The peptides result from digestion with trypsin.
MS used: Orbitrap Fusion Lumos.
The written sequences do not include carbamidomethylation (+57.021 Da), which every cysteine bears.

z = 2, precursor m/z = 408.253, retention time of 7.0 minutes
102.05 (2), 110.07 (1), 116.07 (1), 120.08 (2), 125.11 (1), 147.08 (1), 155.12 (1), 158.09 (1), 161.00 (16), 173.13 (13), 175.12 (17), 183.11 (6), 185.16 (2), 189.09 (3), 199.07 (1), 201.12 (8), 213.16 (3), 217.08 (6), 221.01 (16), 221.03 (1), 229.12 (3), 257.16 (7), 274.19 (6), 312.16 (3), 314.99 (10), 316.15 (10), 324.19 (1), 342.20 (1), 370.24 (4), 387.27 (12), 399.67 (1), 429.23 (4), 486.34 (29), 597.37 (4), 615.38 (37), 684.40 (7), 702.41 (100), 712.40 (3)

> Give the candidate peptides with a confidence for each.
  ISEVIVR (prob. 99%)

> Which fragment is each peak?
[(102.05, "immonium E"), (158.09, "y1-NH3"), (173.13, "a2"), (175.12, "y1"), (183.11, "b2-H2O"), (185.16, "VI-CO internal"), (189.09, "SE-CO internal"), (199.07, "SE-H2O internal"), (201.12, "b2"), (213.16, "VI internal"), (217.08, "SE internal"), (229.12, "EV internal"), (257.16, "y2-NH3"), (274.19, "y2"), (312.16, "b3-H2O"), (316.15, "SEV internal"), (324.19, "EVI-H2O internal"), (342.20, "EVI internal"), (370.24, "y3-NH3"), (387.27, "y3"), (429.23, "b4"), (486.34, "y4"), (597.37, "y5-H2O"), (615.38, "y5"), (684.40, "y6-H2O"), (702.41, "y6")]